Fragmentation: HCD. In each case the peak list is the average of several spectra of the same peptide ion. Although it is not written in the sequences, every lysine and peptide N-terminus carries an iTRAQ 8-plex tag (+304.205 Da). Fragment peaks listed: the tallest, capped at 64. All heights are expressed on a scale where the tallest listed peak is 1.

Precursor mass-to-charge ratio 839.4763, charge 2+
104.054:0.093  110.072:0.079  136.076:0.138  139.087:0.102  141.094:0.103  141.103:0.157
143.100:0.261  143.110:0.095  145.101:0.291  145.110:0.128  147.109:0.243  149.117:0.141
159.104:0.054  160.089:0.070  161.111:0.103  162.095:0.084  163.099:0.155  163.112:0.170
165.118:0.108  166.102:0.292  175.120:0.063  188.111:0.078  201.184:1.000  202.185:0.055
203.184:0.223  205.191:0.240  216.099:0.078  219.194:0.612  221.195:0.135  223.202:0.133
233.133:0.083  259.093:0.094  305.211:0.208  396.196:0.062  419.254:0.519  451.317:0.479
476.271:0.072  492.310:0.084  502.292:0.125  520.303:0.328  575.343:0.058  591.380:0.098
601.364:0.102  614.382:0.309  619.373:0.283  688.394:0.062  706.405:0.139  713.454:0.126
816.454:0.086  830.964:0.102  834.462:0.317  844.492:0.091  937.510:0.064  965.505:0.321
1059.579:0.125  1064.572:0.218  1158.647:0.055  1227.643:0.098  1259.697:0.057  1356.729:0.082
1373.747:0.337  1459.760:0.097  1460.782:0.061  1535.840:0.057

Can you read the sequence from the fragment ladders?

For the precursor at m/z 839.4763 in charge state 2+, the neutral mass is 1676.938 Da.

From the C-terminus, the y series, with water plus one proton (19.018) as its origin:
y1 451.317: +432.299 = K(+304.21)
y2 614.382: +163.065 = Y
y3 713.454: +99.072 = V
y4 844.492: +131.038 = M
y6 1059.579: +215.087 = a gap that fits N + T, or Q + S (order open)
y7 1158.647: +99.068 = V
y8 1259.697: +101.050 = T
Beyond the last y ion, up to the whole peptide (MH+): 418.25 = N with the terminal +304.21

b ladder as read from the N-terminus, with a proton (1.007) as the base:
b1 419.254: +418.247 = N with the terminal +304.21
b2 520.303: +101.049 = T
b3 619.373: +99.070 = V
b4 706.405: +87.032 = S
b5 834.462: +128.057 = Q
b6 965.505: +131.043 = M
b7 1064.572: +99.067 = V
b8 1227.643: +163.071 = Y
Delta (MH+ - H2O - last b): 432.29 = K(+304.21)

The matched peptide is NTVSQMVYK, calculated mass 1676.938 Da.

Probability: 0.99
Annotated peaks:
104.054: imm. M
136.076: imm. Y
216.099: internal-SQ
305.211: intact tag
419.254: b1
451.317: y1
492.310: a2
502.292: b2-H2O
520.303: b2
591.380: a3
601.364: b3-H2O
614.382: y2
619.373: b3
688.394: b4-H2O
706.405: b4
713.454: y3
816.454: b5-H2O
830.964: precursor-NH3++
834.462: b5
844.492: y4
937.510: a6
965.505: b6
1059.579: y6
1064.572: b7
1158.647: y7
1227.643: b8
1259.697: y8